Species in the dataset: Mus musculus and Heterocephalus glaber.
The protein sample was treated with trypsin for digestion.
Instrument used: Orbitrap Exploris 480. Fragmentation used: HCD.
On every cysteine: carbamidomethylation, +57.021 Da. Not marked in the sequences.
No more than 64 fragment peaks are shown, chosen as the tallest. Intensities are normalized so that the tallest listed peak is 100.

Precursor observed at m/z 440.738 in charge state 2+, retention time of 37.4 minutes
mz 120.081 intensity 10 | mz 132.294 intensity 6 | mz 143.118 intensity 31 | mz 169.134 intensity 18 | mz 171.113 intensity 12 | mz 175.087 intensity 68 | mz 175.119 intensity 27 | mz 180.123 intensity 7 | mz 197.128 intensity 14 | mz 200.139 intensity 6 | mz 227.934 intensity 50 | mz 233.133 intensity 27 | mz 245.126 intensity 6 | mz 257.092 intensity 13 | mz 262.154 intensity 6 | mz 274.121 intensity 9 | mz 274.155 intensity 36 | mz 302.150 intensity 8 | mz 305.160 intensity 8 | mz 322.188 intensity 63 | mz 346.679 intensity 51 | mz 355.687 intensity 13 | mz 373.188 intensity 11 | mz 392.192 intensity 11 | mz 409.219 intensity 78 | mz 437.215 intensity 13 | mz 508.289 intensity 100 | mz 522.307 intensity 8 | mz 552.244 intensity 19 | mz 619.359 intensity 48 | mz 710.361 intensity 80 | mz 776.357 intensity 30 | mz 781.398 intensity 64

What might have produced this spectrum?
VAW[+15.9949]VFSR
Confidence: fairly confident, 90%

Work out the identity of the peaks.
imm(F): 120.081
a2: 143.118
b2: 171.113
y1: 175.119
y2-NH3: 245.126
y2: 262.154
int(AW[+15.9949]): 274.121
int(W[+15.9949]V-CO): 274.155
int(W[+15.9949]V): 302.150
y5-H2O++: 346.679
y5++: 355.687
b3: 373.188
y3-NH3: 392.192
y3: 409.219
y4: 508.289
y5: 710.361
y6: 781.398

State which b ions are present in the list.
b2 and b3.

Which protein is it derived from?
Lactoylglutathione lyase (Glo1, G5B9F4, Heterocephalus glaber), residues 89 to 95.